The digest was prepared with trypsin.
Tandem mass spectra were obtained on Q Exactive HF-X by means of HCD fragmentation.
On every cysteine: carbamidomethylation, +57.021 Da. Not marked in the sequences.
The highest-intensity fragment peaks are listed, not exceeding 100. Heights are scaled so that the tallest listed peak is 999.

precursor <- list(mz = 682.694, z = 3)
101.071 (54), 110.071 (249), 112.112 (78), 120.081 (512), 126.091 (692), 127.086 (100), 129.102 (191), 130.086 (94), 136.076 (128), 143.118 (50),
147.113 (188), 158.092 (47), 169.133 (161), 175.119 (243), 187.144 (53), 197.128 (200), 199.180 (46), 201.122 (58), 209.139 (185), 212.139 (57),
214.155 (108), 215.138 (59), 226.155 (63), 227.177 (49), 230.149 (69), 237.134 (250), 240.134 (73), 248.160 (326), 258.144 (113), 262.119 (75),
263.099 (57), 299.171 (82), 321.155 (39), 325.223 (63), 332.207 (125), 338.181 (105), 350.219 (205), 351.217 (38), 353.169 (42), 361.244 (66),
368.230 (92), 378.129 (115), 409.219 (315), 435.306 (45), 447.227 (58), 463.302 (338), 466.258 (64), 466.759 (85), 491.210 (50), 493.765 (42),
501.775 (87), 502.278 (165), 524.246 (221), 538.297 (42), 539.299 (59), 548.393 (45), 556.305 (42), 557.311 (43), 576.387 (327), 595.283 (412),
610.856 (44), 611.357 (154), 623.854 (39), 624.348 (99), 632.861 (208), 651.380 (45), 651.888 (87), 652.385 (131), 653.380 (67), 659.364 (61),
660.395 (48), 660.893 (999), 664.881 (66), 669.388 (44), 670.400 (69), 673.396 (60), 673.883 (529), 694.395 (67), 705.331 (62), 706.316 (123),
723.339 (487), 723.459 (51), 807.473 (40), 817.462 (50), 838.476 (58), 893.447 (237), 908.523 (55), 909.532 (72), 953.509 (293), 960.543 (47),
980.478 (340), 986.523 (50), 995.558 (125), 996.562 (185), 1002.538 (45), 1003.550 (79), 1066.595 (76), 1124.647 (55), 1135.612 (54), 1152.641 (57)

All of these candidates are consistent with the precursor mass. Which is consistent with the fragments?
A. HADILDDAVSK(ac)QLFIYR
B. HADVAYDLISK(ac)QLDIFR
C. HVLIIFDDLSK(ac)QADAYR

Answer: C
Matching b and y ions: 2 for A, 1 for B and 17 for C.

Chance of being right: 99%
Identified fragments: 175.119 y1; 338.181 y2; 409.219 y3; 524.246 y4; 595.283 y5; 723.339 y6; 893.447 y7; 447.227 y7++; 980.478 y8; 237.134 b2; 350.219 b3; 463.302 b4; 576.387 b5; 723.459 b6; 838.476 b7; 953.509 b8; 1066.595 b9; 158.092 y1-NH3; 321.155 y2-NH3; 705.331 y6-H2O; 706.316 y6-NH3; 353.169 y6-H2O++; 332.207 b3-H2O; 1135.612 b10-H2O; 209.139 a2; 435.306 a4; 548.393 a5; 199.180 internal LI-CO; 201.122 internal LS; 227.177 internal LI; 230.149 internal SK(ac)-CO; 240.134 internal SK(ac)-H2O; 258.144 internal SK(ac); 299.171 internal K(ac)Q; 378.129 internal FDD; 491.210 internal IFDD; 101.071 immonium Q; 110.071 immonium H; 120.081 immonium F; 126.091 immonium K(ac)-NH3; 136.076 immonium Y; 143.118 immonium K(ac)